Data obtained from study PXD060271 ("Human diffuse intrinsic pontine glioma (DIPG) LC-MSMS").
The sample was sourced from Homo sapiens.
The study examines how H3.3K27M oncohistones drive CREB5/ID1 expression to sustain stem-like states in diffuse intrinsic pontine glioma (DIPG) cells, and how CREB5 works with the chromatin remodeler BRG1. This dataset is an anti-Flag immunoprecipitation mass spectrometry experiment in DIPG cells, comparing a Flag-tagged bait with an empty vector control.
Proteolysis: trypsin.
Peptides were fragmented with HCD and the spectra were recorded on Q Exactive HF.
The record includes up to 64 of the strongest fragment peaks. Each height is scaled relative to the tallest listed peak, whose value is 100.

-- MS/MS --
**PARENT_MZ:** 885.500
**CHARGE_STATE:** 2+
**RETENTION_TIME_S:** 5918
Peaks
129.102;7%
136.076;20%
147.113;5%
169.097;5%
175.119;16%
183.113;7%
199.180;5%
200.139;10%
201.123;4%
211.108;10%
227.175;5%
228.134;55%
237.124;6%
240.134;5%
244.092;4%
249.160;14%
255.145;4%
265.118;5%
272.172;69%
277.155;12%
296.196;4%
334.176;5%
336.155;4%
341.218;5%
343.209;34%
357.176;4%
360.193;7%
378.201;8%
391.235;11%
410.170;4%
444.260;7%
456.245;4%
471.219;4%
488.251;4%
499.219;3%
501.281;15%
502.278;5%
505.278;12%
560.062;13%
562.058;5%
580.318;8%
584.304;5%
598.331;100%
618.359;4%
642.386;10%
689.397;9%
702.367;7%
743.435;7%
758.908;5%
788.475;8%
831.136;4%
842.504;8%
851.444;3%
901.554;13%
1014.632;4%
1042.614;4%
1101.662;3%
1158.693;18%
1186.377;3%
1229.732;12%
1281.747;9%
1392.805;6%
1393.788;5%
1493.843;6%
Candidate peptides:
* IYTYAGSILVAINPFK (99%)
PTMs: none
Chemical formula: C86H132N18O22
Explained intensity: 29%
Cleavages seen: 13 of 15
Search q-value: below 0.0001
Source protein: Unconventional myosin-IXb (MYO9B, Q13459)
Residues: 175-190
Taxon: Homo sapiens
Residues the ladder does not order: I1-Y2, P14-F15
Identified fragments: 129.102 (y1-H2O); 136.076 (immonium Y); 147.113 (y1); 249.160 (a2); 277.155 (b2); 336.155 (internal TYA); 360.193 (b3-H2O); 378.201 (b3); 391.235 (y3); 488.251 (y4-NH3); 499.219 (internal YTYA); 505.278 (y4); 618.359 (y5); 689.397 (y6); 788.475 (y7); 851.444 (b8-H2O); 901.554 (y8); 1014.632 (y9); 1101.662 (y10); 1158.693 (y11); 1229.732 (y12); 1392.805 (y13); 1493.843 (y14)